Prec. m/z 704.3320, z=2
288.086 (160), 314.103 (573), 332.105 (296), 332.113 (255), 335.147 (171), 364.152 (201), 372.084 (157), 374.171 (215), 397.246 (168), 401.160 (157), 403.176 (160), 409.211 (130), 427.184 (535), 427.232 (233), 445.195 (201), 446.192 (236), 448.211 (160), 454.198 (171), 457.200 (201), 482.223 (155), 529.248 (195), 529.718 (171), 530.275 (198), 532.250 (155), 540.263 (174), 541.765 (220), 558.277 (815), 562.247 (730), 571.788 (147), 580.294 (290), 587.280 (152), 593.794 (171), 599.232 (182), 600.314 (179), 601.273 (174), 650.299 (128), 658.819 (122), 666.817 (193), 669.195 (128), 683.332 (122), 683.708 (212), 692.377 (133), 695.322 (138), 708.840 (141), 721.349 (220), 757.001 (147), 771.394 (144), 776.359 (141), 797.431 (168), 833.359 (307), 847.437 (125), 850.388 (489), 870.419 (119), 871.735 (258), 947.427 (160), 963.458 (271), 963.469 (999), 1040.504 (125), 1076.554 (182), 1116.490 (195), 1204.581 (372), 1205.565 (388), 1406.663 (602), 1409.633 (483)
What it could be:
- DDTILMRDPFQG	very high, 99%
Molecular formula: C60H94N16O21S | Calculated monoisotopic mass: 1406.6500 Da | Precursor mass error: -0.4 ppm | Intensity explained: 40% | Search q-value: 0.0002 | Protein's organism: Caulobacter vibrioides | Measured neutral mass: 1406.649 Da | Residues whose order the peaks leave open: D1-T3, M6-D8
Peaks accounted for:
- 314.103: b3-H2O
- 332.113: b3
- 403.176: int. MRD
- 427.184: b4-H2O
- 445.195: b4
- 448.211: y4
- 529.248: b9++
- 530.275: y9-NH3++
- 540.263: b5-H2O
- 558.277: b5
- 580.294: y10-H2O++
- 666.817: b11++
- 695.322: precursor-H2O++
- 833.359: y7-NH3
- 850.388: y7
- 963.469: y8
- 1076.554: y9
- 1204.581: b10

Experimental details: Material from Caulobacter vibrioides NA1000 was analysed. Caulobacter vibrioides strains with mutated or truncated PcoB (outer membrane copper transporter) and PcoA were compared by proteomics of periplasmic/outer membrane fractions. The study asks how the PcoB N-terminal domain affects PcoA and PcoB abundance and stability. Sample details: strain: NA1000; medium: PYE. Proteolytic enzyme: trypsin. Analysis was carried out on timsTOF Pro.